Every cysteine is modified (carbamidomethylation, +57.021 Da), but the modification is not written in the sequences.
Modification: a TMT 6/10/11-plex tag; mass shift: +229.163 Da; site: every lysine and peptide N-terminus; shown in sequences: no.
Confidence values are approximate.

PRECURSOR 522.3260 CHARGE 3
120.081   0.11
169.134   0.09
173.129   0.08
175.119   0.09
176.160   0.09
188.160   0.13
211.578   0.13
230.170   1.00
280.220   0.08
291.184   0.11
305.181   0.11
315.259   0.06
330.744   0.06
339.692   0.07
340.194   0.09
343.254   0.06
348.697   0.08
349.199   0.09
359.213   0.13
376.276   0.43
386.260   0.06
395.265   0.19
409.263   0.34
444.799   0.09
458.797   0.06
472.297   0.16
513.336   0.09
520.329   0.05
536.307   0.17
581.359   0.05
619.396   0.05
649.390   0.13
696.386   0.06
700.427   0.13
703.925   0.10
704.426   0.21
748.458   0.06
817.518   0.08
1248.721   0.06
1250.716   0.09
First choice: KTEVLCK (firm, 99%)
Modified residues: only the fixed ones; Share of listed intensity explained: 43%; Bond coverage: 4 of 6; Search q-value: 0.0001; Protein: Carnitine O-palmitoyltransferase 2, mitochondrial (Cpt2, P52825); Species: Mus musculus; Measured neutral mass: 1563.956 Da; Residues the ladder does not order: K1-E3
Peak identities: 230.170: tag ion, 376.276: y1, 409.263: b3^2, 536.307: y2, 649.390: y3, 817.518: b3, 458.797: b4^2, 748.458: y4

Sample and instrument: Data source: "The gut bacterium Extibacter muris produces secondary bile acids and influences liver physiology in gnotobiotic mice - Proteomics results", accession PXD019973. The sample was obtained from Mus musculus. Experimental condition: material: liver. Cleavage enzyme: trypsin. The experiment used Q Exactive HF as its mass spectrometer.